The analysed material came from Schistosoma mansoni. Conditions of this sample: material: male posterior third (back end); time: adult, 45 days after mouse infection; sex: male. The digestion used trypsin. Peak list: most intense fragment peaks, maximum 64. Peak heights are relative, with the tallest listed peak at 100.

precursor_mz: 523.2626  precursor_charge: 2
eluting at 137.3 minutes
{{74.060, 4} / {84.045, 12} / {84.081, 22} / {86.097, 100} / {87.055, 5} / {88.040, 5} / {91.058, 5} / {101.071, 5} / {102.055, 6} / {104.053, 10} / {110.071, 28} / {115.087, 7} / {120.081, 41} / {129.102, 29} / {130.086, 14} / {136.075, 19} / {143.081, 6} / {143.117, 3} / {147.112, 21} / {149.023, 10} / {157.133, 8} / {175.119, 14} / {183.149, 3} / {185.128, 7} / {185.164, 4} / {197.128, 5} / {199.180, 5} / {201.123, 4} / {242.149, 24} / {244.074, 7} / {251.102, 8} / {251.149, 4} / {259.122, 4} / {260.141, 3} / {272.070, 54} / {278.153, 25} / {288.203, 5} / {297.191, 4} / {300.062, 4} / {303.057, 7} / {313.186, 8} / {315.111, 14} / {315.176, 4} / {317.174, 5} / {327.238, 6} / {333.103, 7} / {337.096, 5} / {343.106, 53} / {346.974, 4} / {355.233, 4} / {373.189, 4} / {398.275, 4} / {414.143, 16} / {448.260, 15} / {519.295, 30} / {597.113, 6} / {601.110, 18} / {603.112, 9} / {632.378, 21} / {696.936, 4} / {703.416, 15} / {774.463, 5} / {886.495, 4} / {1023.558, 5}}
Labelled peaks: y1 147.112; y2 278.153; y4 448.260; y5 519.295; y6 632.378; y7 703.416; b3 272.070; b4 343.106; b5 414.143; y1-H2O 129.102; y1-NH3 130.086; y2-H2O 260.141; a3 244.074; a4 315.111; int(AA-CO) 115.087; int(AA) 143.081; int(AI-CO) 157.133; int(AI) 185.128; int(IAG) 242.149; int(AIAG) 313.186; int(IAGL) 355.233; int(AGLM) 373.189; imm K-NH3 84.081; imm L/I 86.097; imm M 104.053
Putative peptide: C[Pyro-carbamidomethyl]GAAAIAGLMK
Certainty: 70%
Competing matches: n/a